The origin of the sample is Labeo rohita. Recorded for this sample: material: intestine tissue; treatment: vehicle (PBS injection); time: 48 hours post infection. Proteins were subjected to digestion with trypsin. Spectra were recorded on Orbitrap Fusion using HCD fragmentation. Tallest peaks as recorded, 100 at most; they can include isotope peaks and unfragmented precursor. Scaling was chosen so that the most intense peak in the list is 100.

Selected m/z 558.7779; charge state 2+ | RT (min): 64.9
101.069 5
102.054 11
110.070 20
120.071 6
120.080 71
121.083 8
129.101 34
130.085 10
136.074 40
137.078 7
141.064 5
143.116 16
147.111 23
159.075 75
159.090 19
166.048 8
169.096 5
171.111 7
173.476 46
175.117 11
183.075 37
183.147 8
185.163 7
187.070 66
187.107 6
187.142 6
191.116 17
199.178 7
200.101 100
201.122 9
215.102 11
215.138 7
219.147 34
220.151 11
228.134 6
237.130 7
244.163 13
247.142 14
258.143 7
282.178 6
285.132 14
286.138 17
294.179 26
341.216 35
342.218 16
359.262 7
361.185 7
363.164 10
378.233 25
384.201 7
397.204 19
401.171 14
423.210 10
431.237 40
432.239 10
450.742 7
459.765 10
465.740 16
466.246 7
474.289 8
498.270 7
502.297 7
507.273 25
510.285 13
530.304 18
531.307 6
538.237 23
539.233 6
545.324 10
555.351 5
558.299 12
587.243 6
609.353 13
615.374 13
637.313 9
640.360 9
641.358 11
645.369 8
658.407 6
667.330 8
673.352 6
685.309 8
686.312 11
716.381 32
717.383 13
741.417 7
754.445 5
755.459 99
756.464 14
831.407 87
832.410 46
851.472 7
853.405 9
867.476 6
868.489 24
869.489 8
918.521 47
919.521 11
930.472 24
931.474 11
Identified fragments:
147.111,y(1)
294.179,y(2)
431.237,y(3)
530.304,y(4)
716.381,y(5)
831.407,y(6)
930.472,y(7)
465.740,y(7)^2
187.070,b(2)
286.138,b(3)
587.243,b(5)
686.312,b(6)
129.101,y(1)-H2O
130.085,y(1)-NH3
159.075,a(2)
258.143,a(3)
384.201,int. VHF
423.210,int. WVH
538.237,int. DWVH
110.070,imm H
120.080,imm F
159.090,imm W
121.083,imm F iso1
432.239,y(3) iso1
466.246,y(7)^2 iso1
531.307,y(4) iso1
717.383,y(5) iso1
832.410,y(6) iso1
931.474,y(7) iso1
Top hit: DAVDWVHFK (0.99)
Modified residues: none
Molecular formula: C53H73N13O14
Observed mass: 1115.541 Da
Order taken from the database: D1-A2
Another precursor seems to contribute: AQYPIADLVK, charge 2, m/z 559.32; its peaks: b(2) 200.101, y(3) 359.262, b(3) 363.164, y(4) 474.289, y(5) 545.324, y(6) 658.407, y(7) 755.459, y(8) 918.521